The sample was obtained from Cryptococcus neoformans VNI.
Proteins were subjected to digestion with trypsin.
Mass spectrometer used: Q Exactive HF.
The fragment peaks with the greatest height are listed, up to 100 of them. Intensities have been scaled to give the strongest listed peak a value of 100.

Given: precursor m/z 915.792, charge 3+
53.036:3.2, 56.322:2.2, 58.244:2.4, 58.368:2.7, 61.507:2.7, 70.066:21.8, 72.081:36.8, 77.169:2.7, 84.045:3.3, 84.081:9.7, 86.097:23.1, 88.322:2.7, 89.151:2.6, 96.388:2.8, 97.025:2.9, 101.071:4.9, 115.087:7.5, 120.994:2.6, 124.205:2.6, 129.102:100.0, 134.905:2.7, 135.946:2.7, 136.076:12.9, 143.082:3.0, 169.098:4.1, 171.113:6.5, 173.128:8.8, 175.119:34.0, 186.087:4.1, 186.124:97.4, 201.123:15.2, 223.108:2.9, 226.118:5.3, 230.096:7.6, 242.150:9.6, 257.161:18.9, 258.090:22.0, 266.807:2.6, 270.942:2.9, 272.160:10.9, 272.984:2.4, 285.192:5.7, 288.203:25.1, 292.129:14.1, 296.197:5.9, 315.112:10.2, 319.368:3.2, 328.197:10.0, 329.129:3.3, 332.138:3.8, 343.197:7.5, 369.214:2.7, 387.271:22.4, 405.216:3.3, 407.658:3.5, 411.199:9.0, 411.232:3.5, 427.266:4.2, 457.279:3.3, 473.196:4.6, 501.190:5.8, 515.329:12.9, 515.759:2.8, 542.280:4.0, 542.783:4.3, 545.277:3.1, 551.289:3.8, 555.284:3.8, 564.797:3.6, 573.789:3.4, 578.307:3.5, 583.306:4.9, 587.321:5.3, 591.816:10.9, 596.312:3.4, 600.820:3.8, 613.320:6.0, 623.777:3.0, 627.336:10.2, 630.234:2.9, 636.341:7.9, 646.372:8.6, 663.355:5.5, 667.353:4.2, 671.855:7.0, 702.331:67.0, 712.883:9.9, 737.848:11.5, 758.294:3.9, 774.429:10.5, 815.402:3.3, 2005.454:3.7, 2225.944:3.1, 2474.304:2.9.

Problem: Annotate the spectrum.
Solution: 70.066 (imm P), 72.081 (imm V), 84.045 (imm E-H2O), 84.081 (imm K-NH3), 86.097 (imm L/I), 101.071 (imm Q), 115.087 (int AA-CO), 136.076 (imm Y), 143.082 (int AA), 169.098 (b2-NH3), 171.113 (int VA), 173.128 (int TV-CO), 175.119 (y1), 186.087 (int QG), 186.124 (b2), 201.123 (int TV), 226.118 (b5-NH3^2+), 230.096 (int PC[Carbamidomethyl]-CO), 242.150 (int QL), 258.090 (int PC[Carbamidomethyl]), 272.160 (int TVA), 288.203 (y2), 292.129 (int QY), 315.112 (int PC[Carbamidomethyl]G), 329.129 (int APC[Carbamidomethyl]), 343.197 (int QLT), 387.271 (y3), 405.216 (int YQL), 411.199 (int PQGQ), 411.232 (b4), 501.190 (int PC[Carbamidomethyl]GW), 515.329 (y4), 542.280 (b10-H2O^2+), 542.783 (b10-H2O^2+ M+1), 545.277 (y8^2+), 551.289 (b10^2+), 573.789 (y9^2+), 578.307 (b6-H2O), 591.816 (b11-H2O^2+), 596.312 (b6), 600.820 (b11^2+), 627.336 (b12-H2O^2+), 630.234 (int PC[Carbamidomethyl]GWE), 636.341 (b12^2+), 646.372 (y5), 671.855 (b13^2+), 702.331 (y11^2+), 737.848 (y12^2+), 758.294 (int PC[Carbamidomethyl]GWEQ), 774.429 (y6)

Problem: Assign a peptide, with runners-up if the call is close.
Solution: GKPQGQYQLTVAAPC[Carbamidomethyl]GWEQMQVLR
Conf.: high, 99%

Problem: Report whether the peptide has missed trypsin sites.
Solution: No site was missed.

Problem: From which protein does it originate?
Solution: chitinase (CNAG_03412, J9VT91), residues 231 to 254.